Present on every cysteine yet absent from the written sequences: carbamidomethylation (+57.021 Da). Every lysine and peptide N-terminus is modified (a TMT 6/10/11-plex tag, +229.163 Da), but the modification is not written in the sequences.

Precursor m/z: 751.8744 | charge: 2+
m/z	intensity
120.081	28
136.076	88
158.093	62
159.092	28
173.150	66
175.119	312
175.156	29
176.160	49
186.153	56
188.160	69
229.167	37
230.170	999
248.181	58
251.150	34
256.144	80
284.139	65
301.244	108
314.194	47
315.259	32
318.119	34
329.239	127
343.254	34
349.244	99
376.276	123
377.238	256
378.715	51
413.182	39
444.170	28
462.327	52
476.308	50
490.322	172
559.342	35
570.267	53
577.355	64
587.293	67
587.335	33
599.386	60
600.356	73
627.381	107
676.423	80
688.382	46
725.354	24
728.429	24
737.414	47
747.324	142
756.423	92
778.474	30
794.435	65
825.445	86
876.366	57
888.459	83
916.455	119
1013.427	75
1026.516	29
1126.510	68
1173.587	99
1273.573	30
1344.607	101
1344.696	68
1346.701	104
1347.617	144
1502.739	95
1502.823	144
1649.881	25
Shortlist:
1) FLHECPWER (very high, 99%)
Explained intensity: 56%
Backbone bonds with an ion: 6 of 8
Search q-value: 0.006
Order taken from the database: P6-E8
What each peak is: y1 (175.119), y4 (587.293), y5 (747.324), y6 (876.366), y7 (1013.427), y8 (1126.510), b1 (377.238), b2 (490.322), b3 (627.381), b4 (756.423), b4(2+) (378.715), b5 (916.455), y1-17 (158.093), y4-17 (570.267), a1 (349.244), a2 (462.327), a3 (599.386), a4 (728.429), a5 (888.459), parent (1502.739), PWE internal (413.182), CPW internal (444.170), imm F (120.081), imm W (159.092), intact tag (230.170)

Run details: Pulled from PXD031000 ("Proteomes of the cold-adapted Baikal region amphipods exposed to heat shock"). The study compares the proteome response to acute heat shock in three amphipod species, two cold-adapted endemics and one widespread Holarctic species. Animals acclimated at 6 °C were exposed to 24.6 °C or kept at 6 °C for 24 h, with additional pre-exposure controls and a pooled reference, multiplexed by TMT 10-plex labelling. Sample details: organism: Eulimnogammarus cyaneus; material: whole body; mixed conditions: heat shock (24.6 °C, 24 h), control 6 °C before and after exposition, pooled reference. The peptides result from digestion with trypsin. For these measurements the instrument was Q Exactive. The software merged each recognised isotope cluster into one peak at charge 1.